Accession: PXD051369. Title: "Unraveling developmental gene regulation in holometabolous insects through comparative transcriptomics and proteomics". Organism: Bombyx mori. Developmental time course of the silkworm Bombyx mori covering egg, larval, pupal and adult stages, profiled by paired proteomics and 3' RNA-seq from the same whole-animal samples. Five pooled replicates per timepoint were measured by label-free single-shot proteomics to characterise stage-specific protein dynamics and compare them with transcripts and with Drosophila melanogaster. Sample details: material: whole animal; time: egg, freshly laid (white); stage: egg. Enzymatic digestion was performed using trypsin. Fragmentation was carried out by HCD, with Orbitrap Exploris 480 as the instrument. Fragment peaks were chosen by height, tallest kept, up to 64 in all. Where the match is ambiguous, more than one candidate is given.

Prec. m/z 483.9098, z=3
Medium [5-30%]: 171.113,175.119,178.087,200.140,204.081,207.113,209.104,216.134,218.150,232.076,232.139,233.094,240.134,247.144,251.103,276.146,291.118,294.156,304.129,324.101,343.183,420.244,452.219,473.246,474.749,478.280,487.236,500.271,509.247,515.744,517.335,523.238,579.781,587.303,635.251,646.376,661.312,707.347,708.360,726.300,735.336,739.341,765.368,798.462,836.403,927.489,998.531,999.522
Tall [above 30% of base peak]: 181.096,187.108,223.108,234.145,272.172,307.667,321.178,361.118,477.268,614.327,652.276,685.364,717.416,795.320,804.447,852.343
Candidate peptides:
  KYC(cam)AEIAHGVSSK (prob. 99%)
Modified residues: carbamidomethylation on C3; Calculated monoisotopic mass: 1448.7082 Da; Error: -0.4 ppm; Matched intensity: 38%; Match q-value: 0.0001; Species: Bombyx mori; Neutral mass: 1448.708 Da; Order not fixed by the main ion series: S12-K13
Fragment annotation: {"y_5": 477.27, "y_6": 614.33, "y_6 2+": 307.67, "y_7": 685.36, "int C(cam)AE": 361.12, "y_3": 321.18, "b_5": 652.28, "y_2": 234.15, "b_7": 836.40, "y_10": 998.53, "y_9": 927.49, "b_9 2+": 515.74, "b_6": 765.37, "y_11 2+": 579.78, "y_7 2+": 343.18, "int HGV": 294.16, "b_5-NH3": 635.25, "y_12 2+": 661.31, "b_8 2+": 487.24, "y_4": 420.24, "y_2-H2O": 216.13, "b_4": 523.24}